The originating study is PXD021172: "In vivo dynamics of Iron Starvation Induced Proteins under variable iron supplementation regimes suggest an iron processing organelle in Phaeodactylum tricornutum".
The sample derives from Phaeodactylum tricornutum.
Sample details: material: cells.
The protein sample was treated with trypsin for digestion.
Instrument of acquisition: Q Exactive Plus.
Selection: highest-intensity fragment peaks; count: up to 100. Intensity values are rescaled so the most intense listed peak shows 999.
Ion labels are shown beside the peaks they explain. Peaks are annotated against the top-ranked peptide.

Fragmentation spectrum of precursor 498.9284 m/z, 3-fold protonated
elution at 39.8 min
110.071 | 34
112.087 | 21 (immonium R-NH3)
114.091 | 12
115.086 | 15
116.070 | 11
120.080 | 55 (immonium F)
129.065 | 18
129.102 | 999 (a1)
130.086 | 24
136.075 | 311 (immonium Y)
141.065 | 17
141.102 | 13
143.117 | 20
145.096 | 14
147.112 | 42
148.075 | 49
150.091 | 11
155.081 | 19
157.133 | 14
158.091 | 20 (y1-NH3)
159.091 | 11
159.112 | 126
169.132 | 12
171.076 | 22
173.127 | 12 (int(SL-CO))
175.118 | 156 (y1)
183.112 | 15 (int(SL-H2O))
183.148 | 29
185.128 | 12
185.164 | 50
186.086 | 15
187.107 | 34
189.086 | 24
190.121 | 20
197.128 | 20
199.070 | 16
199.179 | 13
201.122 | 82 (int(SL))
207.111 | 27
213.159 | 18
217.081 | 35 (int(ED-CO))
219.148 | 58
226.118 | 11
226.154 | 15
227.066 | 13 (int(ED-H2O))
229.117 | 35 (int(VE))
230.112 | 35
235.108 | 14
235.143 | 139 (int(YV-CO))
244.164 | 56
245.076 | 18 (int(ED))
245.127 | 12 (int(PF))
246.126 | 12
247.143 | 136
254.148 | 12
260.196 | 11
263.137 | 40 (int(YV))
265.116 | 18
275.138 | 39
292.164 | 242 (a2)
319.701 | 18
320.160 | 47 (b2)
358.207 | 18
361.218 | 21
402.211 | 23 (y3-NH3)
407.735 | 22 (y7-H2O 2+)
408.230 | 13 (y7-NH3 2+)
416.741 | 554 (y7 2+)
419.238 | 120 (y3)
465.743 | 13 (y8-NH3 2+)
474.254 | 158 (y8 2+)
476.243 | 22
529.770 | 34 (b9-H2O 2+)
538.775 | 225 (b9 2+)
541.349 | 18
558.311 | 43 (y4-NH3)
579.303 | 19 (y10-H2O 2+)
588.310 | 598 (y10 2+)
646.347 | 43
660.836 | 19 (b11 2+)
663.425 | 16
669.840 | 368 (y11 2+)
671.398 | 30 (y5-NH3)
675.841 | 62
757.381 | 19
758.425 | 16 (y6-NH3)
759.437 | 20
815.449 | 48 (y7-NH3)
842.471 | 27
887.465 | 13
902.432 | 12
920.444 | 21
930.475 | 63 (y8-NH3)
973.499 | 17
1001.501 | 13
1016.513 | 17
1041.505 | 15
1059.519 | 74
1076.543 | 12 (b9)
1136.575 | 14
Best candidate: [+57.0215]-VYVEDGSLRPFR
P(correct): 0.85
Close rivals: none of these 0.15
PTMs: carbamidomethylation on the N-terminus
Error: +0.5 ppm
Matched intensity: 74%
Backbone bonds with an ion: 6 of 11
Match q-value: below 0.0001
Neutral mass: 1493.763 Da
Residues the ladder does not order: V3-E4, G6-R9, P10-F11